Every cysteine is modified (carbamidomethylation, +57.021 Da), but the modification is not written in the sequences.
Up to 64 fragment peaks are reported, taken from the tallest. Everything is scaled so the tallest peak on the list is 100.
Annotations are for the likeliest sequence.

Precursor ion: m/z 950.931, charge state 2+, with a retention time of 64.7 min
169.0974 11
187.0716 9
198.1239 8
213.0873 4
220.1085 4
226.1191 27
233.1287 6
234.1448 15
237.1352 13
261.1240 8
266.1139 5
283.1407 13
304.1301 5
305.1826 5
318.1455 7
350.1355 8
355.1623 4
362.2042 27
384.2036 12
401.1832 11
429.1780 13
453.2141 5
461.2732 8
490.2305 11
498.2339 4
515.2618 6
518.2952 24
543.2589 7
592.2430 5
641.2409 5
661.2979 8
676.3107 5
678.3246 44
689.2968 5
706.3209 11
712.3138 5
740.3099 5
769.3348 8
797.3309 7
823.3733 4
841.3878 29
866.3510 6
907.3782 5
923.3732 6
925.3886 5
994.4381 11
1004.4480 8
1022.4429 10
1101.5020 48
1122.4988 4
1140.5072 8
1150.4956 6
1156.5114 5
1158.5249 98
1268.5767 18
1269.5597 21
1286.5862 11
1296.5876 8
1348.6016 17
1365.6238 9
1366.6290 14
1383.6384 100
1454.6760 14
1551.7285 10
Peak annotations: 234.14 is y2 | 305.18 is y3 | 362.20 is y4 | 461.27 is y5 | 518.30 is y6 | 678.32 is y7 | 841.39 is y8 | 1004.45 is y9 | 1101.50 is y10 | 1158.52 is y11 | 1286.59 is y12 | 1383.64 is y13 | 1454.68 is y14 | 1551.73 is y15 | 187.07 is b2 | 350.14 is b3 | 661.30 is y7-NH3 | 823.37 is y8-H2O | 1140.51 is y11-H2O | 1268.58 is y12-H2O | 1269.56 is y12-NH3 | 1365.62 is y13-H2O | 429.18 is b4-H2O | 169.10 is internal PA | 198.12 is internal PQ-CO | 226.12 is internal PQ | 233.13 is internal YP-CO | 261.12 is internal YP | 283.14 is internal PQG | 318.15 is internal GYP | 543.26 is internal PQGPY | 641.24 is internal PYYCG | 706.32 is internal PQGPYY | 740.31 is internal PYYCGV | 1366.63 is y13-H2O isotope
Possible identities: {"EGYPAPQGPYYCGVGASK": "99%"}
Molecular formula: C85H121N21O27S
Theoretical neutral mass: 1899.8461 Da
Cleavages seen: 15 of 17
Protein match: Glutamine synthetase (g.12758, A0A1B6FKB6)
Protein positions: 183-200
Precursor neutral mass: 1899.847 Da
Residues whose order the peaks leave open: E1-G2, S17-K18

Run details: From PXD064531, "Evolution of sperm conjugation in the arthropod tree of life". Sample details: organism: Cuerna striata; material: spermatostyles (pooled from several males); extract: SDS-PAGE gel slice, in-gel tryptic digest; fraction: gel slice 3. Protease: trypsin. Instrument used: Orbitrap Fusion Lumos.